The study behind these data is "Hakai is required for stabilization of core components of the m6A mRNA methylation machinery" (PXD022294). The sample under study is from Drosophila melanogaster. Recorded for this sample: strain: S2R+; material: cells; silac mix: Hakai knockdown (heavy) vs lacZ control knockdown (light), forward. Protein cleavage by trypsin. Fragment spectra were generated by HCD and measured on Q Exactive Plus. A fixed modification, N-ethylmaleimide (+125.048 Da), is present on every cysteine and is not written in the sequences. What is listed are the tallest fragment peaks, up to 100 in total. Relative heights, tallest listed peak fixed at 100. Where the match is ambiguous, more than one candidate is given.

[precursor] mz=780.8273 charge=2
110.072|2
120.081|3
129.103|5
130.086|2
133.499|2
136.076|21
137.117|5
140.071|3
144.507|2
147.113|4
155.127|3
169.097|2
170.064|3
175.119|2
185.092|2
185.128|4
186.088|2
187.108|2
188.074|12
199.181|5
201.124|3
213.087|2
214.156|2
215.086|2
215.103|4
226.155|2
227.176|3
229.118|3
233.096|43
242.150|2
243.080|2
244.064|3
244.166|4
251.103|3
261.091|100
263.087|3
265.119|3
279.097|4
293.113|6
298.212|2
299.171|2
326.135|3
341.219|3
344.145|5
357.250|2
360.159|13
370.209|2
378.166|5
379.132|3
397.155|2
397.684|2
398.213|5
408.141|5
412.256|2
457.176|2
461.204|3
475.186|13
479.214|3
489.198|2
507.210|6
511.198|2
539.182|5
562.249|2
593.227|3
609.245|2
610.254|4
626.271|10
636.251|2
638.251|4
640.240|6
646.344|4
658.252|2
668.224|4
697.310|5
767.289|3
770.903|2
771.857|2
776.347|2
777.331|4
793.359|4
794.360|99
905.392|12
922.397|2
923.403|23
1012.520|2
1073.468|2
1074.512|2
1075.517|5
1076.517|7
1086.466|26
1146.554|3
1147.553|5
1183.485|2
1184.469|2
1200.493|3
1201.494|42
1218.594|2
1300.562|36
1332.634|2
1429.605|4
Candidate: MEVDYEPACNEK(+8) 99%
Molecular formula: C59[13C]6H97N13[15N]2O25S2
Precursor error: +2.4 ppm
Share of listed intensity explained: 78%
Protein match: GH11341p (Rpn5, Q9V3Z4)
Location: 14-25
Marked peaks:
155.127 y1
398.213 y3
626.271 y4
697.310 y5
794.360 y6
397.684 y6++
923.403 y7
1086.466 y8
1201.494 y9
1300.562 y10
1429.605 y11
261.091 b2
360.159 b3
475.186 b4
638.251 b5
767.289 b6
137.117 y1-H2O
609.245 y4-NH3
776.347 y6-H2O
777.331 y6-NH3
905.392 y7-H2O
1183.485 y9-H2O
1184.469 y9-NH3
243.080 b2-H2O
457.176 b4-H2O
233.096 a2
610.254 a5
169.097 PA internal
187.108 VD-CO internal
201.124 EV-CO internal
215.103 VD internal
229.118 EV internal
251.103 DY-CO internal
265.119 YE-CO internal
279.097 DY internal
293.113 YE internal
326.135 EVD-H2O internal
344.145 EVD internal
378.166 VDY internal
397.155 PAC internal
408.141 DYE internal
461.204 YEPA internal
507.210 EVDY internal
511.198 PACN internal
640.240 PACNE internal
136.076 immonium Y